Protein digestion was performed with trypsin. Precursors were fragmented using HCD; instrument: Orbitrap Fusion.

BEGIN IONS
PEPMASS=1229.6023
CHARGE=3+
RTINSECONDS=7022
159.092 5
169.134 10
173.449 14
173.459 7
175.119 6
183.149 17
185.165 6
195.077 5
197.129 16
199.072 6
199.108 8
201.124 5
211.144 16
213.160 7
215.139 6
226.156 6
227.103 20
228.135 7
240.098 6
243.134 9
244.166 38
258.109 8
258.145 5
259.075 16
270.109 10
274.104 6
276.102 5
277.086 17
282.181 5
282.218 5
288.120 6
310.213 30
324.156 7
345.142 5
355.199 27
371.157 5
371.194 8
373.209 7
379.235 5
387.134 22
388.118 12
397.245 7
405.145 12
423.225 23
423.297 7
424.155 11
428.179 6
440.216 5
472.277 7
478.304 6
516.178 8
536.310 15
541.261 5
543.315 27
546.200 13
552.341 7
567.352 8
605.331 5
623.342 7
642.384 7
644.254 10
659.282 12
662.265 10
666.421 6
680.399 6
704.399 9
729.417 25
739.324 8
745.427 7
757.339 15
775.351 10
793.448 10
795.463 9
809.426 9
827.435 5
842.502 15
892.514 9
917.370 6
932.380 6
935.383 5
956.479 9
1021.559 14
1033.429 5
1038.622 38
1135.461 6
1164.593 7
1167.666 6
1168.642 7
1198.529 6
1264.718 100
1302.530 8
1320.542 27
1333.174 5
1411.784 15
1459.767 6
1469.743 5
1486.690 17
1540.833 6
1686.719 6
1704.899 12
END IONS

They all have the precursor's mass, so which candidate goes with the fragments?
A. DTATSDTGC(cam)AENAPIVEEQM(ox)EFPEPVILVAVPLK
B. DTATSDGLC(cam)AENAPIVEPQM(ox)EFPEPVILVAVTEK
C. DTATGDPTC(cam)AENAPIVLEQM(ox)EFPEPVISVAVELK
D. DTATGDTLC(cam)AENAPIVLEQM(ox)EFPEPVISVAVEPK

Candidate D, DTATGDTLC(cam)AENAPIVLEQM(ox)EFPEPVISVAVEPK.

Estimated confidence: 0.99
Peak assignments: 169.134 internal PV-CO, 183.149 internal PI-CO, 185.165 internal IV-CO, 197.129 internal PV, 199.072 b2-H2O+, 199.108 internal PE-CO, 201.124 internal IS, 211.144 internal PI, 213.160 internal IV, 215.139 internal TL, 226.156 y2-H2O+, 227.103 internal PE, 240.098 internal EQ-H2O, 243.134 internal LE, 244.166 y2+, 258.109 internal EQ, 258.145 internal SVA, 259.075 internal M(ox)E-H2O, 270.109 b3-H2O+, 274.104 internal TGD, 276.102 internal QM(ox), 277.086 internal M(ox)E, 282.181 internal API, 288.120 b3+, 310.213 internal PIV, 324.156 internal PEP, 345.142 internal ATGD, 355.199 y3-H2O+, 371.157 b4-H2O+, 371.194 internal LEQ, 373.209 y3+, 387.134 internal EQM(ox)-H2O, 397.245 internal PVIS, 405.145 internal EQM(ox), 423.225 internal PEPV, 423.297 internal PIVL, 424.155 internal M(ox)EF, 428.179 b5-H2O+, 472.277 y4+, 536.310 internal PEPVI, 543.315 y5+, 552.341 internal PIVLE, 567.352 internal PVISVA, 623.342 internal PEPVIS, 642.384 y6+, 644.254 b7-H2O+, 662.265 b7+, 680.399 internal PIVLEQ, 729.417 y7+, 757.339 b8-H2O+, 775.351 b8+, 842.502 y8+, 917.370 b9-H2O+, 935.383 b9+, 1038.622 y10+, 1135.461 b11+, 1167.666 y11+, 1264.718 y12+, 1302.530 b13-H2O+, 1320.542 b13+, 1411.784 y13+, 1540.833 y14+